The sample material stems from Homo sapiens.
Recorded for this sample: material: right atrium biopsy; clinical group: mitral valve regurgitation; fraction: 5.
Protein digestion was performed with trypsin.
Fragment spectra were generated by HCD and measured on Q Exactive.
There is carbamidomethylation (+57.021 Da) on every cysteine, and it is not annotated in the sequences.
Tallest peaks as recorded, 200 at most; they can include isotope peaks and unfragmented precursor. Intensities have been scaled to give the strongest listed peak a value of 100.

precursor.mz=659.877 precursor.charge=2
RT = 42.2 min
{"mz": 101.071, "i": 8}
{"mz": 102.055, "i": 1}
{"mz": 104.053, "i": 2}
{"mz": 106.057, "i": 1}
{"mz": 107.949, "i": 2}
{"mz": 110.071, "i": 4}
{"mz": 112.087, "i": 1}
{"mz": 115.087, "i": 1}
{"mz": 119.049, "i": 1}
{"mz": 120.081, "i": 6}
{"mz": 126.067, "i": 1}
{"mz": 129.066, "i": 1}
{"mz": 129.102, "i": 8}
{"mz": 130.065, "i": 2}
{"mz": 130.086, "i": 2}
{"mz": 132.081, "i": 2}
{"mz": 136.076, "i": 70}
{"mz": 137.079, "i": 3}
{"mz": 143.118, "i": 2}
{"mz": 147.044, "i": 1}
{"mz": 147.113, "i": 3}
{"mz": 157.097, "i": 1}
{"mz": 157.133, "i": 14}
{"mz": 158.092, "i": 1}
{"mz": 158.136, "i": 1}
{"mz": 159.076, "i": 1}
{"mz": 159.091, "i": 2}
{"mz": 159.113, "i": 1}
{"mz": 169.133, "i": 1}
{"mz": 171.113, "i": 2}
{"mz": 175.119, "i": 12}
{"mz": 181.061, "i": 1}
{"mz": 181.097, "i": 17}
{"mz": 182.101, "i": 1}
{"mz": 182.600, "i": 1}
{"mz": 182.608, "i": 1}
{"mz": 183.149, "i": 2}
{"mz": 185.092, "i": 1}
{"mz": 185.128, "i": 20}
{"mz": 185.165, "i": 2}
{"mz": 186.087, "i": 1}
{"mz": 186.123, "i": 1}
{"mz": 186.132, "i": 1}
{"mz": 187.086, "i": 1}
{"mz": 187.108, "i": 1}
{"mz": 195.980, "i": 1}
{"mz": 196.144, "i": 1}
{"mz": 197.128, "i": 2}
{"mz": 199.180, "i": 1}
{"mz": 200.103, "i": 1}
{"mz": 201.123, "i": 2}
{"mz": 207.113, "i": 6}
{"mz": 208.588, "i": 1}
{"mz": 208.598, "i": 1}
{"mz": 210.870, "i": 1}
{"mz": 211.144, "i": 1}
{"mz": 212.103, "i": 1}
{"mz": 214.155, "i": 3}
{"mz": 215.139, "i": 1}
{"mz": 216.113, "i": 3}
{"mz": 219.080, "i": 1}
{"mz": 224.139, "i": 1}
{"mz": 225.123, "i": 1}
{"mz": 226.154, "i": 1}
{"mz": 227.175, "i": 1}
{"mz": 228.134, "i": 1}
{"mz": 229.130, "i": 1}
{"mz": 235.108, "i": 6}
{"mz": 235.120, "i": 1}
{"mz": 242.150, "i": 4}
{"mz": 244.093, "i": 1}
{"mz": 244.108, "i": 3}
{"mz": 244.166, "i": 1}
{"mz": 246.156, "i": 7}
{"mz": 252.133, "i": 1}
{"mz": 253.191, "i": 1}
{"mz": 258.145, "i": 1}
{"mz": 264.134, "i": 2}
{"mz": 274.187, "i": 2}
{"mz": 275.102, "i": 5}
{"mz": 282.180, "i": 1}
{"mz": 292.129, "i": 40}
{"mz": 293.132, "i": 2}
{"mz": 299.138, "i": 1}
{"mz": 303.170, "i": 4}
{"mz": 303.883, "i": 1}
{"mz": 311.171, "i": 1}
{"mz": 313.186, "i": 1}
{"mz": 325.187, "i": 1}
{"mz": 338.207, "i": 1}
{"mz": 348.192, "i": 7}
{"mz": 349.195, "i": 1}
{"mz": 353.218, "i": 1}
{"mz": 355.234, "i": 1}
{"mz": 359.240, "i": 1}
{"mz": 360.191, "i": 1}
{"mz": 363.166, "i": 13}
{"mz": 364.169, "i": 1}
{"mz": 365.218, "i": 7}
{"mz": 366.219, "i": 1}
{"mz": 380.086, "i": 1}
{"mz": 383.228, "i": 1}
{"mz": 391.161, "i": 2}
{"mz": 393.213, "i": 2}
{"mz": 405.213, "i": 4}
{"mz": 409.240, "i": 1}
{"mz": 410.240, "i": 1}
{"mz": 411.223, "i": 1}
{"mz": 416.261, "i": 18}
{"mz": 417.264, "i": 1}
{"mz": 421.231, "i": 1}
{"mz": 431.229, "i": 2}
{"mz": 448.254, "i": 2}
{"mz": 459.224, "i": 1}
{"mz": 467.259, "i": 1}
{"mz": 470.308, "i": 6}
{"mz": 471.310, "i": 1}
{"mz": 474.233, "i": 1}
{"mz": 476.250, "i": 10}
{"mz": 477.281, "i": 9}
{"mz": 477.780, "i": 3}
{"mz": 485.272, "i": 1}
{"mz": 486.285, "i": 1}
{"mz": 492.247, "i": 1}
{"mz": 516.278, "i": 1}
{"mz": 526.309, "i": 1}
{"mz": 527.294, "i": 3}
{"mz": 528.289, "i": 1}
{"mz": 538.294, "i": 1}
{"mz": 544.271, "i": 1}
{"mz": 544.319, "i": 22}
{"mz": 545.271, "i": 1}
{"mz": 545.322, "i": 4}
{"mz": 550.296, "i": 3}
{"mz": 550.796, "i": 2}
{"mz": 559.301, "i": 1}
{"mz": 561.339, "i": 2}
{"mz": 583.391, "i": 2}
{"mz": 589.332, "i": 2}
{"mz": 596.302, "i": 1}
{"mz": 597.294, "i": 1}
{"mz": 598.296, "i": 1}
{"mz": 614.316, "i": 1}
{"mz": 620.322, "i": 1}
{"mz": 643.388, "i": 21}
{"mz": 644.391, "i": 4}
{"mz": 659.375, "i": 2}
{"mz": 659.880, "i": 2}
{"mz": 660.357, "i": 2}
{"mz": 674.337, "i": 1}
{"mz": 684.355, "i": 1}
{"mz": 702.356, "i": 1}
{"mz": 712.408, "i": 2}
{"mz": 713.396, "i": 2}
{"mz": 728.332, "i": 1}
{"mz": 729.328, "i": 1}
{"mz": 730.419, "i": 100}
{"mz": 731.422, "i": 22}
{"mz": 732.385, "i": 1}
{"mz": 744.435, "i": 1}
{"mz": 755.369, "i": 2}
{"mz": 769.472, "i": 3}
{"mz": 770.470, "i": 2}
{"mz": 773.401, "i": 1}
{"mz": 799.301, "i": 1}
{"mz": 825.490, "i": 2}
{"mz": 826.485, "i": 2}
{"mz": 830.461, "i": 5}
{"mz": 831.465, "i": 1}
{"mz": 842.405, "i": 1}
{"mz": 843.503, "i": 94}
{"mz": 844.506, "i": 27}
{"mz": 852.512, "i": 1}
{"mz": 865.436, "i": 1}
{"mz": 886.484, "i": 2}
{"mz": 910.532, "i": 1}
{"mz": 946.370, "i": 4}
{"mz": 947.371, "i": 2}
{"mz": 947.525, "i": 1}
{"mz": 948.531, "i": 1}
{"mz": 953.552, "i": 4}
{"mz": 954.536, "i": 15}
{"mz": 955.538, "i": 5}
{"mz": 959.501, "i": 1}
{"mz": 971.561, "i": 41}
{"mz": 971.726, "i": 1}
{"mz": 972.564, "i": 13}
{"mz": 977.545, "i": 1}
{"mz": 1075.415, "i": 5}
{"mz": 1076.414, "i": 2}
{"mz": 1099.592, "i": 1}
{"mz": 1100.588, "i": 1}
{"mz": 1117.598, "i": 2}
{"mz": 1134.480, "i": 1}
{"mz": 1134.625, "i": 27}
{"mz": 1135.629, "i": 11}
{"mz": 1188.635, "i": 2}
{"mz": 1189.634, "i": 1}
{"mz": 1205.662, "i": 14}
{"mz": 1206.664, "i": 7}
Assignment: IAYQLSVQGLAR
Match confidence: 0.99
Formula: C59H99N17O17; Matched intensity: 79%; Bond coverage: 11 of 11; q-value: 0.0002; Organism: Homo sapiens
Matched peaks: 101.07 is imm. Q, 112.09 is imm. R-NH3, 136.08 is imm. Y, 137.08 is imm. Y M+1, 143.12 is int(GL-CO), 157.13 is a2, 158.09 is y1-NH3, 158.14 is a2 M+1, 159.11 is int(SV-CO), 171.11 is int(GL), 175.12 is y1, 185.13 is b2, 186.09 is int(QG), 187.11 is int(SV), 201.12 is int(LS), 207.11 is int(AY-CO), 214.16 is int(QL-CO), 228.13 is int(VQ), 229.13 is y2-NH3, 235.11 is int(AY), 242.15 is int(QL), 246.16 is y2, 264.13 is int(YQ-CO), 292.13 is int(YQ), 293.13 is int(YQ) M+1, 348.19 is b3, 349.20 is b3 M+1, 359.24 is y3, 363.17 is int(AYQ), 364.17 is int(AYQ) M+1, 405.21 is int(YQL), 416.26 is y4, 417.26 is y4 M+1, 448.25 is a4, 459.22 is b4-NH3, 476.25 is b4, 477.28 is y9-H2O²⁺, 477.78 is y9-H2O²⁺ M+1, 486.29 is y9²⁺, 492.25 is int(YQLS), 527.29 is y5-NH3, 544.32 is y5, 545.32 is y5 M+1, 559.30 is y10-NH3²⁺, 561.34 is a5, 589.33 is b5, 643.39 is y6, 644.39 is y6 M+1, 659.88 is p²⁺, 712.41 is y7-H2O, 713.40 is y7-NH3, 730.42 is y7, 731.42 is y7 M+1, 825.49 is y8-H2O, 826.49 is y8-NH3, 843.50 is y8, 844.51 is y8 M+1, 953.55 is y9-H2O, 954.54 is y9-NH3, 955.54 is y9-NH3 M+1, 971.56 is y9, 972.56 is y9 M+1, 1117.60 is y10-NH3, 1134.63 is y10, 1135.63 is y10 M+1, 1188.64 is y11-NH3, 1189.63 is y11-NH3 M+1, 1205.66 is y11, 1206.66 is y11 M+1